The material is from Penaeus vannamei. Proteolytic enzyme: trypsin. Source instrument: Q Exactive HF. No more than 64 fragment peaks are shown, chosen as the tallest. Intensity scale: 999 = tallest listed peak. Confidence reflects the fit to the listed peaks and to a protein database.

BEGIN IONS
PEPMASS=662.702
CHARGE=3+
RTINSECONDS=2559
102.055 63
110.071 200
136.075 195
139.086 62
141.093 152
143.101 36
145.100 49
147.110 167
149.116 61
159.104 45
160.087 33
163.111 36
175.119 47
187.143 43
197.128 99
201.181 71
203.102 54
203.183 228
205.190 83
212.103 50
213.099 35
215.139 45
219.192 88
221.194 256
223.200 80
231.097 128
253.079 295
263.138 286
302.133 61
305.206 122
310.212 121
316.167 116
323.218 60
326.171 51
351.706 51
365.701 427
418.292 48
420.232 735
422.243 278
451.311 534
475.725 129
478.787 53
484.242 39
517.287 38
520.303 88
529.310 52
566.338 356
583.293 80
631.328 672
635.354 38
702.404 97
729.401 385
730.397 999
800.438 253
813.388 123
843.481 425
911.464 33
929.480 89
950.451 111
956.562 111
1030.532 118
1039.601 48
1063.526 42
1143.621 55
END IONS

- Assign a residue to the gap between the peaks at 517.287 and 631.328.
  The gap amounts to 114.041; the matching residue is asparagine (N) at residue mass 114.043.

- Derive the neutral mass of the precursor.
  Multiplying (m/z − 1.00728) by 3 gives a neutral mass of 1985.084 Da.

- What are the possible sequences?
  [iTRAQ8plex]-DPNVILTEAYDK[iTRAQ8plex]
Probability correct: 0.99

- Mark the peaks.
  {"imm(E)": 102.055, "imm(Y)": 136.075, "LT-CO internal": 187.143, "LT-H2O internal": 197.128, "TE-CO internal": 203.102, "PN internal": 212.103, "LT internal": 215.139, "TE internal": 231.097, "TEA internal": 302.133, "b1": 420.232, "y1": 451.311, "b2": 517.287, "y2": 566.338, "b3": 631.328, "a4": 702.404, "y3": 729.401, "b4": 730.397, "y4": 800.438, "b5": 843.481, "y5-H2O": 911.464, "y5": 929.480, "b6": 956.562, "y6": 1030.532, "b7-H2O": 1039.601}

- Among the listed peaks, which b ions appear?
  b1, b2, b3, b4, b5 and b6.